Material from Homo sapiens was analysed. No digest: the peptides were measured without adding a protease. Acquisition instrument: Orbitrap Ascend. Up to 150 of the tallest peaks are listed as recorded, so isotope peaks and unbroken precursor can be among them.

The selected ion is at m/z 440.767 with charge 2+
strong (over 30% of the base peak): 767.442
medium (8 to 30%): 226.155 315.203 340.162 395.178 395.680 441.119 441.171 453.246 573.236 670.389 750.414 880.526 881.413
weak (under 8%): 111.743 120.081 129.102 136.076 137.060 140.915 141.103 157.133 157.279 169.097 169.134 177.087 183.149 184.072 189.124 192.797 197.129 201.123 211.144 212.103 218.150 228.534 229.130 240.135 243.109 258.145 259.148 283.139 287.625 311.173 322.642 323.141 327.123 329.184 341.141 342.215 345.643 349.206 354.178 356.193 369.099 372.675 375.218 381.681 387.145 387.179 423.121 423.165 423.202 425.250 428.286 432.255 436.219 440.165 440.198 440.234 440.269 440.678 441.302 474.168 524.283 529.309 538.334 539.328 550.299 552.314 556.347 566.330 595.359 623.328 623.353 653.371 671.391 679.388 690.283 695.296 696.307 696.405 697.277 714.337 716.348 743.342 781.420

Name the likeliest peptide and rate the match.
IPNQIPKA
Match confidence: confident

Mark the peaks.
183.15 = a2 | 201.12 = y2-NH3 | 211.14 = b2 | 212.10 = PN internal | 218.15 = y2 | 226.16 = PK internal | 243.11 = NQ internal | 315.20 = y3 | 340.16 = PNQ internal | 356.19 = NQI internal | 425.25 = a4 | 428.29 = y4 | 432.26 = precursor-NH3 2+ | 436.22 = b4-NH3 | 453.25 = b4 | 538.33 = a5 | 550.30 = PNQIP internal | 556.35 = y5 | 566.33 = b5 | 670.39 = y6 | 671.39 = y6 13C | 750.41 = y7-NH3 | 767.44 = y7 | 880.53 = precursor

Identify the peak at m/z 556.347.
The signal at m/z 556.347 is annotated y5: the last 5 residues (QIPKA), charge 1+.

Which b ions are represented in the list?
b2, b4 and b5.

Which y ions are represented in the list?
y2, y3, y4, y5, y6 and y7.